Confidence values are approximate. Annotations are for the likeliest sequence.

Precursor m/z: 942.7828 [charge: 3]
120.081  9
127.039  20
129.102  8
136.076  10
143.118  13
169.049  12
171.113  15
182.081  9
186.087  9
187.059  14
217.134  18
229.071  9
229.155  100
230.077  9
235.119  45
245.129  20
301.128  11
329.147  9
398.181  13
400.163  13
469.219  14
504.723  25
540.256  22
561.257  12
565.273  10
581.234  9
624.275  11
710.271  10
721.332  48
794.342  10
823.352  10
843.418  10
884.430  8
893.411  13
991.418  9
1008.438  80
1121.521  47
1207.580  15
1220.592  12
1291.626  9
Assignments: 120.081 = F immonium | 136.076 = Y immonium | 143.118 = int(VA-CO) | 171.113 = int(VA) | 182.081 = y1 | 186.087 = b2 | 217.134 = int(PF-CO) | 230.077 = int(ND) | 235.119 = int(PH) | 245.129 = int(PF) | 301.128 = int(HY) | 329.147 = int(NDV) | 398.181 = int(PHY) | 469.219 = int(PHYA) | 504.723 = b9++ | 540.256 = int(PHYAA) | 565.273 = b5 | 624.275 = y5 | 721.332 = y6 | 794.342 = b7 | 893.411 = b8 | 991.418 = b9-NH3 | 1008.438 = b9 | 1121.521 = b10 | 1207.580 = y10 | 1220.592 = b11 | 1291.626 = b12
Sequences that fit:
- NAIEHNDVDIVAVNDPFIEPHYAAY (prob. 99%)
Precursor error: -1.1 ppm
Intensity explained: 69%
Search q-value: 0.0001

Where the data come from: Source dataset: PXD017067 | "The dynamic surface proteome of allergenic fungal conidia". Recorded for this sample: organism: Alternaria alternata; material: resting conidia. Digested with trypsin. The instrument was Q Exactive.